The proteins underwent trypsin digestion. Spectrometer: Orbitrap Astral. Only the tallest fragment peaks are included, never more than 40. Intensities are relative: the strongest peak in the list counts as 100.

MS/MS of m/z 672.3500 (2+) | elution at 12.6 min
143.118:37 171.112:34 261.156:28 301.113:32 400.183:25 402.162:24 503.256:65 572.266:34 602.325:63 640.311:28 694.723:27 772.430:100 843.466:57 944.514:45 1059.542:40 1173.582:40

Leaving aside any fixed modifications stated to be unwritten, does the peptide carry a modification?
Modifications to report: none.

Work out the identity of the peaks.
- y3, 261.156
- y5, 503.256
- y6, 602.325
- y8, 772.430
- y9, 843.466
- y10, 944.514
- y11, 1059.542
- y12, 1173.582
- b2, 171.112
- b4, 400.183
- b6, 572.266
- a2, 143.118
- int(AND), 301.113
- int(ANDT), 402.162

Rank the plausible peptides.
{"VANDTAVAVNQGGK": "confident"}